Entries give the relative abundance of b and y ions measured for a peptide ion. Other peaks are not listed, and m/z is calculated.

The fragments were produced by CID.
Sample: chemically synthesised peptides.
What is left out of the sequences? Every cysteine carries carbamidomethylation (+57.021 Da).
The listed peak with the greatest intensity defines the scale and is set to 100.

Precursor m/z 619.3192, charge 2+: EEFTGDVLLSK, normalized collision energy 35
234.145 / 33 y2; 259.092 / 9 b2; 347.229 / 38 y3; 406.161 / 3 b3; 416.742 / 2 y8 2+; 460.313 / 46 y4;
490.277 / 58 y9 2+; 507.209 / 4 b4; 554.798 / 6 y10 2+; 559.381 / 26 y5; 564.230 / 2 b5; 674.408 / 16 y6;
679.257 / 3 b6; 731.430 / 100 y7; 778.325 / 4 b7; 832.477 / 50 y8; 891.409 / 3 b8; 979.546 / 33 y9;
1004.494 / 6 b9; 1091.526 / 4 b10; 1108.589 / 2 y10

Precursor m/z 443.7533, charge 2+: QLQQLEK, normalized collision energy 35
147.113 / 39 y1; 242.150 / 16 b2; 259.153 / 4 y4 2+; 276.155 / 49 y2; 323.182 / 40 y5 2+; 370.208 / 10 b3;
389.239 / 55 y3; 498.267 / 2 b4; 517.298 / 100 y4; 611.351 / 8 b5; 645.357 / 47 y5; 740.394 / 11 b6;
758.441 / 1 y6

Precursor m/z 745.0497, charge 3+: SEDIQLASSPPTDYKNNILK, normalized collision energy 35
217.082 / 3 b2; 260.197 / 4 y2; 332.109 / 20 b3; 365.235 / 1 y6 2+; 373.281 / 2 y3; 445.193 / 14 b4;
446.766 / 2 y7 2+; 487.324 / 4 y4; 504.280 / 4 y8 2+; 554.803 / 10 y9 2+; 573.251 / 14 b5; 601.367 / 4 y5;
603.330 / 2 y10 2+; 651.856 / 100 y11 2+; 686.336 / 33 b6; 695.372 / 48 y12 2+; 729.462 / 6 y6; 738.888 / 12 y13 2+;
757.373 / 15 b7; 774.407 / 98 y14 2+; 816.891 / 1 b15 2+; 830.949 / 62 y15 2+; 844.405 / 11 b8; 873.913 / 2 b16 2+;
892.525 / 3 y7; 894.978 / 66 y16 2+; 930.934 / 2 b17 2+; 931.437 / 13 b9; 951.520 / 10 y17 2+; 987.476 / 7 b18 2+;
1009.034 / 11 y18 2+; 1028.490 / 2 b10; 1044.018 / 5 b19 2+; 1205.652 / 2 y10; 1226.590 / 11 b12; 1341.617 / 1 b13

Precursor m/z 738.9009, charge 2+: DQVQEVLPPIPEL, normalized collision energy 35
343.161 / 2 b3; 358.197 / 16 y3; 471.220 / 3 b4; 568.334 / 2 y5; 600.262 / 5 b5; 665.387 / 100 y6;
699.331 / 15 b6; 778.471 / 16 y7; 812.415 / 93 b7; 877.539 / 6 y8; 909.468 / 1 b8; 1006.582 / 8 y9;
1119.604 / 31 b10; 1134.641 / 2 y10; 1233.709 / 1 y11